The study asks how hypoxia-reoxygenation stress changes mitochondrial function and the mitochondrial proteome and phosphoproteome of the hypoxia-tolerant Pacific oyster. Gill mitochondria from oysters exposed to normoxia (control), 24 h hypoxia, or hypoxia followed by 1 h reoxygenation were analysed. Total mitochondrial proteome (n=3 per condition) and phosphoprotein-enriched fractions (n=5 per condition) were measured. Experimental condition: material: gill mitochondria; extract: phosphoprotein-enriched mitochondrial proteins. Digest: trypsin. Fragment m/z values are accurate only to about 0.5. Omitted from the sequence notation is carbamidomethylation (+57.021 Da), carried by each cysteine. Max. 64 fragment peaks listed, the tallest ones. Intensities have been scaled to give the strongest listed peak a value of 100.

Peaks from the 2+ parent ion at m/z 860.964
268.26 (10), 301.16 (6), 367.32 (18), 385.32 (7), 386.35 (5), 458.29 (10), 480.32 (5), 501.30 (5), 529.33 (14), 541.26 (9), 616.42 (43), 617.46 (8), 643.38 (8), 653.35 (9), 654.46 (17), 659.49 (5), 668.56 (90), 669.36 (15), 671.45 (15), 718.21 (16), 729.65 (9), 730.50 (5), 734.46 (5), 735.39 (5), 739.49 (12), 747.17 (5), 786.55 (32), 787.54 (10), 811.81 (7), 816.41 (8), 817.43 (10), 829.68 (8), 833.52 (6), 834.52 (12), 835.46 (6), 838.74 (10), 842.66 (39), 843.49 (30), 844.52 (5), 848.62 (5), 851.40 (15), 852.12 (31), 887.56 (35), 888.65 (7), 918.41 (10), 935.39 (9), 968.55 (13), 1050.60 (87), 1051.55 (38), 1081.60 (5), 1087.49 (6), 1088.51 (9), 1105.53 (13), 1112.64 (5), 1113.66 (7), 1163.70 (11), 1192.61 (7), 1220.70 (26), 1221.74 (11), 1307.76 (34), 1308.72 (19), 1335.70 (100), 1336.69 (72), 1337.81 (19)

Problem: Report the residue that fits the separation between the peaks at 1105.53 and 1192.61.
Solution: A gap of 87.08 fits serine (S), residue mass 87.03.

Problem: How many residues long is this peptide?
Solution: Number of residues: 17.

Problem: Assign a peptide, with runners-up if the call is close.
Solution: NEGLSGIYTGLSAGLLR
ID confidence: 99%

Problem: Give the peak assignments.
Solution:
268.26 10 ?
301.16 6 b3
367.32 18 ?
385.32 7 ?
386.35 5 ?
458.29 10 y4
480.32 5 ?
501.30 5 b5
529.33 14 y5
541.26 9 b6-NH3
616.42 43 y6
617.46 8 y6 iso1
643.38 8 a7
653.35 9 b7-H2O
654.46 17 y13^2 or b7-NH3
659.49 5 ?
668.56 90 ?
669.36 15 ?
671.45 15 b7
718.21 16 ?
729.65 9 y7
730.50 5 y7 iso1
734.46 5 ?
735.39 5 ?
739.49 12 y15^2
747.17 5 ?
786.55 32 y8
787.54 10 y8 iso1
811.81 7 ?
816.41 8 b8-H2O
817.43 10 b8-NH3
829.68 8 ?
833.52 6 ?
834.52 12 b8
835.46 6 b8 iso1
838.74 10 ?
842.66 39 ?
843.49 30 ?
844.52 5 ?
848.62 5 ?
851.40 15 ?
852.12 31 precursor-H2O^2
887.56 35 y9
888.65 7 y9 iso1
918.41 10 b9-NH3
935.39 9 b9
968.55 13 ?
1050.60 87 y10
1051.55 38 y10 iso1
1081.60 5 ?
1087.49 6 b11-H2O
1088.51 9 b11-NH3
1105.53 13 b11
1112.64 5 ?
1113.66 7 ?
1163.70 11 y11
1192.61 7 b12
1220.70 26 y12
1221.74 11 y12 iso1
1307.76 34 y13
1308.72 19 y13 iso1
1335.70 100 ?
1336.69 72 ?
1337.81 19 ?

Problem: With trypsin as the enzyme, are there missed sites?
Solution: No.